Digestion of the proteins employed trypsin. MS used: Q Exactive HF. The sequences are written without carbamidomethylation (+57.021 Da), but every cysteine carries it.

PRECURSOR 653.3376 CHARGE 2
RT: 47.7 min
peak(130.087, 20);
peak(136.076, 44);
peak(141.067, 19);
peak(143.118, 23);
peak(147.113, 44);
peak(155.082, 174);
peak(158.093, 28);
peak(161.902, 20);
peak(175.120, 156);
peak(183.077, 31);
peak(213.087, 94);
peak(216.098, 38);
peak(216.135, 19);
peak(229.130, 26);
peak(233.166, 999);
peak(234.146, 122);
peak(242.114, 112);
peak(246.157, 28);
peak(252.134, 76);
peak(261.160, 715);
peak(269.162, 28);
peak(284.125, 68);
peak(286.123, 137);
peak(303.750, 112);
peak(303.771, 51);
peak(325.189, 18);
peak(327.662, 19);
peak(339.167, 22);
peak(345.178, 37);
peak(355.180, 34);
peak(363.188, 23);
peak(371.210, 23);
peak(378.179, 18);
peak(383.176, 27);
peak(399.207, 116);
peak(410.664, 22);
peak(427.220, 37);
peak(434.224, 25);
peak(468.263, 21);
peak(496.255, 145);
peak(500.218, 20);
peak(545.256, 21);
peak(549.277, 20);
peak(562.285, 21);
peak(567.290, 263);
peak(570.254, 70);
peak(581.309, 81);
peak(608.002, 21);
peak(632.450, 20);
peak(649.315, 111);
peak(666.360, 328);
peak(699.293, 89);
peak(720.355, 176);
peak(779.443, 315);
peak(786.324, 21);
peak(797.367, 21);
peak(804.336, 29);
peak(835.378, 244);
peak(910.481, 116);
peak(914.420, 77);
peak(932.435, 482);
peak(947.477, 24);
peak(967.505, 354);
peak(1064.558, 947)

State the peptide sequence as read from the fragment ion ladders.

From precursor m/z 653.3376 and charge 2+, the neutral mass comes to 1304.661 Da.

Here is the y series, read from the C-terminus and starting from water plus a proton (19.018):
y1 175.120: +156.102 = R
y2 246.157: +71.037 = A
y4 496.255: +250.098 = a gap (could be S + Y, in either order)
y5 567.290: +71.035 = A
y6 666.360: +99.070 = V
y7 779.443: +113.083 = L/I
y8 910.481: +131.038 = M
y9 967.505: +57.024 = G
y10 1064.558: +97.053 = P
From the last y ion to the whole peptide (MH+): 241.11 = residues not identified by this step

Starting from a proton (1.007), the b series reads from the N-terminus:
b 242.114: +241.107 = residues not identified by this step
b 339.167: +97.053 = P

These steps get as far as <gap 241.107>PGMLVA<gap 250.098>AR, leaving the gaps open. Each L may be isoleucine.

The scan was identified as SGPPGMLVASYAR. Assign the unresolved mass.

241.107 Da is SGP, whose residues add up to 241.106.
250.098 Da is SY, whose residues add up to 250.095.
The whole peptide comes to 1304.655 Da, against 1304.661 measured.

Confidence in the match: 99%
Annotation: 1064.56 is y10, 967.51 is y9, 666.36 is y6, 779.44 is y7, 567.29 is y5, 175.12 is y1, 496.26 is y4, 286.12 is internal PGM, 910.48 is y8, 399.21 is internal PGML, 242.11 is b3, 581.31 is y11^2+, 252.13 is internal GPP, 136.08 is imm. Y, 246.16 is y2, 158.09 is y1-NH3, 383.18 is internal PPGM, 229.13 is y2-NH3, 339.17 is b4, 549.28 is y5-H2O, 378.18 is b5-H2O